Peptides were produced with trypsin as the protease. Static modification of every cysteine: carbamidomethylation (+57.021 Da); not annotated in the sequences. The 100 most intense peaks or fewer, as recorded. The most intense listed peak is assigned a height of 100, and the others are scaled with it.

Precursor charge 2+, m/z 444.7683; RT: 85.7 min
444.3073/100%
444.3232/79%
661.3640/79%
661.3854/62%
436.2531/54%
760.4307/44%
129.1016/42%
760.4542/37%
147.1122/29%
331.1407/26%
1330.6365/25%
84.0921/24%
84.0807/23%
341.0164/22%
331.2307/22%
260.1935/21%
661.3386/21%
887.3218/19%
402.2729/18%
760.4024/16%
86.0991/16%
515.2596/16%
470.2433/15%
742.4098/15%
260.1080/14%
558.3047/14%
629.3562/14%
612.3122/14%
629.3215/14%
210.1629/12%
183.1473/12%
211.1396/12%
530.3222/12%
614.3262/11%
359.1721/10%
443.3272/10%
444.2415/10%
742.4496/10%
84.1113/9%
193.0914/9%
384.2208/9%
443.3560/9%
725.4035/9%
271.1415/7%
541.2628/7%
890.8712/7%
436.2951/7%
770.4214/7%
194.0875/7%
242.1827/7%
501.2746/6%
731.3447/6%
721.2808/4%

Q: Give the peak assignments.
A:
- y1+ +K, 147.1122
- y2+ +L, 260.1935
- y3+ +A, 331.2307
- y4+ +A, 402.2729
- y5+ +Q, 530.3222
- y6+ +M, 661.3640
- y7+ +V, 760.4307
- b5+, 558.3047
- b6+ +A, 629.3562
- b7+ +L, 742.4098
- y1-H2O+, 129.1016
- y2-H2O+, 242.1827
- b2-H2O+, 210.1629
- b2-NH3+, 211.1396
- b4-NH3+, 470.2433
- b5-NH3++, 271.1415
- b6-NH3+, 612.3122
- b7-NH3+, 725.4035
- precursor-NH3++, 436.2531
- internal MQA, 331.1407
- internal VMQ, 359.1721
- internal QAAL, 384.2208
- immonium K-NH3, 84.0807
- immonium L/I, 86.0991

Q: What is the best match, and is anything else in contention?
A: KVMQAALK (99%)

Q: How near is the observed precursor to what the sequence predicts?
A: The calculated m/z comes out at 444.7704, for an error of -4.7 ppm.

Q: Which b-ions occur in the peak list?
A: b5, b6 and b7.

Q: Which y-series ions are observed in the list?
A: y1, y2, y3, y4, y5, y6 and y7.